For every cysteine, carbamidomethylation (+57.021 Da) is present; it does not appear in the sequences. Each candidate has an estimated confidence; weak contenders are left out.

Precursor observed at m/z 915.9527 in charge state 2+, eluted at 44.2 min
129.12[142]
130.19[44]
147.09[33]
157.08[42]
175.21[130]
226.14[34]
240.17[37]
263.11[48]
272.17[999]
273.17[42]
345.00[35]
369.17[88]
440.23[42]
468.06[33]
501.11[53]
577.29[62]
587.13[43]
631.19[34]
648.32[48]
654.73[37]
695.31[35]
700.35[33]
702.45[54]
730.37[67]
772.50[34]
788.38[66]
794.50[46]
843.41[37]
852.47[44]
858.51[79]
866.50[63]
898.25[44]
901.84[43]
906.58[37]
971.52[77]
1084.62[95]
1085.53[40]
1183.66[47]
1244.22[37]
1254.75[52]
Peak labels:
- 157.08: y(1)-H2O
- 175.21: y(1)
- 263.11: b(2)
- 272.17: y(2)
- 369.17: y(3)-H2O
- 577.29: b(5)
- 631.19: b(6)-NH3
- 648.32: b(6)
- 843.41: b(8)-NH3
- 858.51: y(7)
- 971.52: y(8)
- 1084.62: y(9)
- 1085.53: y(9) isotope
- 1183.66: y(10)
- 1254.75: y(11)
Shortlist:
  FDENAAVIIKNDNDPR 0.99
Modified residues: none; Chemical formula: C78H123N23O28; Calculated mass: 1829.8908 Da; Matched intensity: 61%; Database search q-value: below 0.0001; Protein match: Large ribosomal subunit protein uL14 (rplN, A0QSF9); Location: 79-94; Observed mass: 1829.891 Da; Order taken from the database: F1-D2, E3-A5, K10-D14

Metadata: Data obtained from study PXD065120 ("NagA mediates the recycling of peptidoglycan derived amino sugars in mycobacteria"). Taxon: Mycolicibacterium smegmatis. Experimental condition: material: whole cells; medium: Middlebrook 7H9; time: mid-exponential phase (OD600 0.8); genotype: nagA deletion mutant. Enzymatic digestion was performed using trypsin. The spectra were recorded on Orbitrap Fusion. Fragment masses are of low resolution, good to about 0.5 m/z.